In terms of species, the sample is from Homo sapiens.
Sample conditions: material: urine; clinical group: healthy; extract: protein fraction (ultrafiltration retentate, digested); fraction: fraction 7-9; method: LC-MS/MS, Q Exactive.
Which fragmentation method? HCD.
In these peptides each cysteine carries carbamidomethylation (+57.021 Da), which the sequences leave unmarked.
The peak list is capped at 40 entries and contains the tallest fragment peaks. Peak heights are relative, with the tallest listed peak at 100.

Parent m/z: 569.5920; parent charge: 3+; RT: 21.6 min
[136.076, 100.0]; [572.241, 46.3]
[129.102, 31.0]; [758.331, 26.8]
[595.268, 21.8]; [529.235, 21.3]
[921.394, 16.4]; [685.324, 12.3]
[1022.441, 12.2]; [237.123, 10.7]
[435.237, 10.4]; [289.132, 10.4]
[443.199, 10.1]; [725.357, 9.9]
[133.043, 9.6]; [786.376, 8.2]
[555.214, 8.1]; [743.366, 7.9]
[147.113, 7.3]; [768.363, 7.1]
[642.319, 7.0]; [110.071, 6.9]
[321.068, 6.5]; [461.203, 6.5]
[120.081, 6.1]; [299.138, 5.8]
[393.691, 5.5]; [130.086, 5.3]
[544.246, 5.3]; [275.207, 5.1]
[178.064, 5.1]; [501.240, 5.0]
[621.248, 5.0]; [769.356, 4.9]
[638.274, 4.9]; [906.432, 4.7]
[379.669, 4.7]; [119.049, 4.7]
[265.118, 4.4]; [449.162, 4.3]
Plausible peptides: {"(carb)-RENELTYYCCKK": "99%"}
Modifications: carbamylation on the N-terminus
Chemical formula: C71H111N21O24S2
Error: -0.6 ppm
Share of listed intensity explained: 80%
Taxon: Homo sapiens
Neutral mass: 1705.754 Da
Matched peaks:
* 136.076 = immonium Y
* 572.241 = b4
* 129.102 = y1-18
* 758.331 = y5
* 595.268 = y4
* 921.394 = y6
* 685.324 = b5
* 1022.441 = y7
* 237.123 = int(TY-28)
* 435.237 = y3
* 289.132 = int(CK)
* 443.199 = b3
* 133.043 = immonium C(cam)
* 786.376 = b6
* 555.214 = b4-17
* 147.113 = y1
* 768.363 = b6-18
* 321.068 = int(CC)
* 461.203 = y6^2
* 393.691 = b6^2
* 130.086 = y1-17
* 544.246 = a4
* 275.207 = y2
* 379.669 = y5^2
* 265.118 = int(TY)
* 449.162 = int(CCK)